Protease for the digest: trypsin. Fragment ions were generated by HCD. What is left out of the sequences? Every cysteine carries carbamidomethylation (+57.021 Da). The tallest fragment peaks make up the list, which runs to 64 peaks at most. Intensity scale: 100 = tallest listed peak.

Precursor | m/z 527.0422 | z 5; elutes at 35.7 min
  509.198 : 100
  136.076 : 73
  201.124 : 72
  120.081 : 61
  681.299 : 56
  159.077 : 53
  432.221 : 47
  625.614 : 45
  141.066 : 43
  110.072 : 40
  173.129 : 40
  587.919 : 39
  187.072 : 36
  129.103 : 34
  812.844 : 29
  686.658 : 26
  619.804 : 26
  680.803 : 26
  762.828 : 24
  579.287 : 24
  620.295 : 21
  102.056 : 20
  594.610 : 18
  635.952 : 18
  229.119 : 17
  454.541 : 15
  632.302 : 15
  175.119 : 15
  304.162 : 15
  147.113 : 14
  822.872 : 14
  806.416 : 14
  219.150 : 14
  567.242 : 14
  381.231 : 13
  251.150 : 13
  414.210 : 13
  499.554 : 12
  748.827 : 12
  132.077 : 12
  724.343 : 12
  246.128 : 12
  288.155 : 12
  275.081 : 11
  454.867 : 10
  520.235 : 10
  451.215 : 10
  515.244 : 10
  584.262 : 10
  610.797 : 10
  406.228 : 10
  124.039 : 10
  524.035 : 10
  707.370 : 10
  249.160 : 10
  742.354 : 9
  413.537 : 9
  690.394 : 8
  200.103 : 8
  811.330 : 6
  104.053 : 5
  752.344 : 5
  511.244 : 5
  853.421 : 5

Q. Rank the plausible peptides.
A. GENCLYLHNEYPCKFYHTGTK - near certain, 99%

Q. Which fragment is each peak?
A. 102.056 imm(E), 110.072 imm(H), 120.081 imm(F), 129.103 y1-H2O, 136.076 imm(Y), 147.113 y1, 159.077 a2, 187.072 b2, 288.155 y3-NH3, 406.228 y4, 413.537 y10^3, 594.610 y14^3, 610.797 y10-H2O^2, 619.804 y10^2, 632.302 y15^3, 686.658 y16^3, 822.872 y13^2, 853.421 y7